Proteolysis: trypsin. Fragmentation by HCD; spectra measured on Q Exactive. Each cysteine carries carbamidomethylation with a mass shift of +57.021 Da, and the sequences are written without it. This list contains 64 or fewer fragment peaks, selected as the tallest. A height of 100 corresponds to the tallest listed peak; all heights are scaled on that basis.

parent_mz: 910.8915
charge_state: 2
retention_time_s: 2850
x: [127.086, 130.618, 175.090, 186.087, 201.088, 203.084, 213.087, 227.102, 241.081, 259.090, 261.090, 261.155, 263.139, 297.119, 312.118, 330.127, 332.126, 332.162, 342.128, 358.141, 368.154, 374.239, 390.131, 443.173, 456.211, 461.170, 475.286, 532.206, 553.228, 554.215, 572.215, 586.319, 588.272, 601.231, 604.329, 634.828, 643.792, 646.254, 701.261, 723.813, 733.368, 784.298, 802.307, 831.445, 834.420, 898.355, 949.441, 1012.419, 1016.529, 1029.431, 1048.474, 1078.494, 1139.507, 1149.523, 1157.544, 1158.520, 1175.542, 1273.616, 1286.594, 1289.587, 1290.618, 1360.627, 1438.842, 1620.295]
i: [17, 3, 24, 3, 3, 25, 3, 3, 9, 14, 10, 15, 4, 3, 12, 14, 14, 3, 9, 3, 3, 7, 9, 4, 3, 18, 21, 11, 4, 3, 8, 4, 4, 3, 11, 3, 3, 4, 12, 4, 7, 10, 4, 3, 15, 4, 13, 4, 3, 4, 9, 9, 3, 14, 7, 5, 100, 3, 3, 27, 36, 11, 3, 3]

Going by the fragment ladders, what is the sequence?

The precursor has m/z 910.8915 and charge 2+, which gives a neutral mass of 1819.768 Da.

y series (read from the C-terminus; start 19.018, water plus a proton):
y2 261.155: +242.137 = a mass that would fit E + L/I, or K + N
y3 374.239: +113.084 = L/I
y4 475.286: +101.047 = T
y5 604.329: +129.043 = E
y6 733.368: +129.039 = E
y7 834.420: +101.052 = T
y8 949.441: +115.021 = D
y9 1078.494: +129.053 = E
y10 1175.542: +97.048 = P
y11 1289.587: +114.045 = N
y12 1360.627: +71.040 = A
MH+ - last y ion: 460.15 = an unresolved gap

b ladder from the N-terminus, baseline proton = 1.007:
b2 203.084: +202.077 = a mass that would fit A + M, or D + S, or T + T
b3 332.126: +129.042 = E
b4 461.170: +129.044 = E
b5 532.206: +71.036 = A
b6 646.254: +114.048 = N

Putting the steps together: {202.077}EEANPEDTEETL{242.137}. This is not a full sequence. Leu and Ile weigh the same, so both are written L.

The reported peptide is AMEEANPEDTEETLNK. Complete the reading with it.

- AM: calculated 202.078, observed 202.077
- NK: calculated 242.138, observed 242.137
The whole peptide comes to 1819.778 Da, against 1819.768 measured.

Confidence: firm, 99%
Peak identities: 175.090 -> a(2), 186.087 -> int(AN), 201.088 -> int(EA), 203.084 -> b(2), 227.102 -> int(PE), 241.081 -> int(EE-H2O), 259.090 -> int(EE), 261.090 -> int(ME), 261.155 -> y(2), 312.118 -> int(EEA-H2O), 330.127 -> int(EEA), 332.126 -> b(3), 342.128 -> int(PED), 374.239 -> y(3), 390.131 -> int(MEE), 461.170 -> b(4), 475.286 -> y(4), 532.206 -> b(5), 572.215 -> int(PEDTE), 586.319 -> y(5)-H2O, 588.272 -> y(10) 2+, 604.329 -> y(5), 646.254 -> b(6), 701.261 -> int(PEDTEE), 733.368 -> y(6), 834.420 -> y(7), 949.441 -> y(8), 1078.494 -> y(9), 1157.544 -> y(10)-H2O, 1158.520 -> y(10)-NH3, 1175.542 -> y(10), 1289.587 -> y(11), 1360.627 -> y(12)